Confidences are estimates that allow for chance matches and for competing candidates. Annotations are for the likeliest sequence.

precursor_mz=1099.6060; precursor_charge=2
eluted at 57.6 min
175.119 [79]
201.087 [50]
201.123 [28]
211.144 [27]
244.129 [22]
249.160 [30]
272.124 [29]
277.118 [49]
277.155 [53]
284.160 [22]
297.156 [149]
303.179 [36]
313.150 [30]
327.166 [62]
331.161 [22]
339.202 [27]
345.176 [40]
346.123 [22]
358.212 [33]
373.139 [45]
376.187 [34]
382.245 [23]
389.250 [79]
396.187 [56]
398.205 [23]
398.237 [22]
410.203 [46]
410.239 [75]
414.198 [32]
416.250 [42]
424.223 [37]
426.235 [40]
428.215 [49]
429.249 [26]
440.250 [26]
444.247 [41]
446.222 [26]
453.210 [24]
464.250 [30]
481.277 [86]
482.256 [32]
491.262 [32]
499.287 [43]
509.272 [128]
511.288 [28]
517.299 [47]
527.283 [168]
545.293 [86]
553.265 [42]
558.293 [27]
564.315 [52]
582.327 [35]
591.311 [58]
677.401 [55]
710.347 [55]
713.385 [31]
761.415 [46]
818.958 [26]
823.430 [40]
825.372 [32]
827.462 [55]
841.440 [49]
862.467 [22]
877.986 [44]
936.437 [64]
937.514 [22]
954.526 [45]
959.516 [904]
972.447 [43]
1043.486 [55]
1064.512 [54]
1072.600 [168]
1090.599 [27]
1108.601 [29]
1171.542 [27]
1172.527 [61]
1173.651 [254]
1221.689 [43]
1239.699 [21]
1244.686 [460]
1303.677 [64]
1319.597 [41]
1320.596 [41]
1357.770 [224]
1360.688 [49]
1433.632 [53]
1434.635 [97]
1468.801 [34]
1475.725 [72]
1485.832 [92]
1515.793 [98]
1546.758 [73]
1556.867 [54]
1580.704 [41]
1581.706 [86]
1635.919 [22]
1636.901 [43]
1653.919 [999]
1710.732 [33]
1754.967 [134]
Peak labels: 175.119 is y1, 389.250 is y3, 591.311 is y5, 761.415 is y7, 862.467 is y8, 959.516 is y9, 1072.600 is y10, 1173.651 is y11, 1244.686 is y12, 1357.770 is y13, 1485.832 is y14, 1556.867 is y15, 1653.919 is y16, 827.462 is y16^2+, 1754.967 is y17, 877.986 is y17^2+, 244.129 is b3, 331.161 is b4, 444.247 is b5, 545.293 is b6, 713.385 is b8, 841.440 is b9, 954.526 is b10, 1239.699 is b13, 1468.801 is y14-NH3, 1635.919 is y16-H2O, 1636.901 is y16-NH3, 818.958 is y16-NH3^2+, 313.150 is b4-H2O, 426.235 is b5-H2O, 527.283 is b6-H2O, 823.430 is b9-H2O, 1108.601 is b12-H2O, 1221.689 is b13-H2O, 416.250 is a5, 517.299 is a6, 1090.599 is p-H2O^2+, 201.123 is internal-SL, 211.144 is internal-LP, 297.156 is internal-PAQ, 345.176 is internal-GSSL, 398.205 is internal-TPAQ, 410.239 is internal-PAQI, 481.277 is internal-PAQIA, 582.327 is internal-PAQIAT
Ranking:
1) VGSSLTPAQIATLPTGLSDTLR, probability 99%
Modifications: none; Molecular formula: C95H164N26O33; Explained intensity: 67%; Bonds covered: 16 of 21; Protein: Slr2018 protein (slr2018, P73238); Position in protein: 402-423; Order not shown by the fragments: V1-S3, G16-L17, S18-D19, T20-L21

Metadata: The sample was sourced from Synechocystis sp. PCC 6803 substr. GT-I. The study asks why oscillating transcription under day-night cycles does not translate into oscillating protein levels in cyanobacteria. Synechocystis sp. PCC 6803 was grown in a turbidostat photobioreactor under an artificial sinusoidal day-night light regime and sampled at five diurnal time points in duplicate. The runs are the shotgun proteomics layer of a transcriptome, translatome and proteome comparison. Proteins were digested with trypsin. MS2 spectra: HCD, acquired on Q Exactive HF.